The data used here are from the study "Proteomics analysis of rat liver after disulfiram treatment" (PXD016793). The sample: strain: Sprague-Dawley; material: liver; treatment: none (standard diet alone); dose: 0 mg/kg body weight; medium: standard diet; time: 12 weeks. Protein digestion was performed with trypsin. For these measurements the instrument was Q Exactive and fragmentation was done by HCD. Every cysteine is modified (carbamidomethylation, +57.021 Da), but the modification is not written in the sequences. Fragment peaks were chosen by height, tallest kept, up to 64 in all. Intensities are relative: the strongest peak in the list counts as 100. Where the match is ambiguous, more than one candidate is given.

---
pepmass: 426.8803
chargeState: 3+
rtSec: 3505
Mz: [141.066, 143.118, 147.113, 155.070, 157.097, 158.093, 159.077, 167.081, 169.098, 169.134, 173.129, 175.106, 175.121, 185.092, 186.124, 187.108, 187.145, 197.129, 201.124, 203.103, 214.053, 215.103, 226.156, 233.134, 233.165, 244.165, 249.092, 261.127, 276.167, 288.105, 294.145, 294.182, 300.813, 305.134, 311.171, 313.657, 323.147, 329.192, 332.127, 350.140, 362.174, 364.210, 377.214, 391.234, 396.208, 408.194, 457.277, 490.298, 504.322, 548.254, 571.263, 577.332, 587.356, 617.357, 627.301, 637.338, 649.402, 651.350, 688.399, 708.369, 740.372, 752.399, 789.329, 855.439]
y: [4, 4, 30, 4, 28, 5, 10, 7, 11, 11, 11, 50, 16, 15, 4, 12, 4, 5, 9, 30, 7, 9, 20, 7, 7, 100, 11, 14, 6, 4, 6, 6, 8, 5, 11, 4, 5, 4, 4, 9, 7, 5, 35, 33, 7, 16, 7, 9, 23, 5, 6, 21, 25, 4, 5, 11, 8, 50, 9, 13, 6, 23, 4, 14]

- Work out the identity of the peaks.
  377.21 is y3, 577.33 is y5, 175.12 is y1, 855.44 is y7, 708.37 is y6, 159.08 is b2, 490.30 is y4, 571.26 is b5, 276.17 is y2, 158.09 is y1-NH3, 789.33 is b7, 141.07 is b2-H2O

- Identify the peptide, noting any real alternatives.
  TGQHFMSITTR
Confidence in the match: high
Not ruled out: none
Likely interfering peptide: TTM(ox)IFPK (2+), giving 147.11 is y1, 203.10 is b2, 244.17 is y2, 350.14 is b3, 391.23 is y3, 504.32 is y4, 651.35 is y5, 752.40 is y6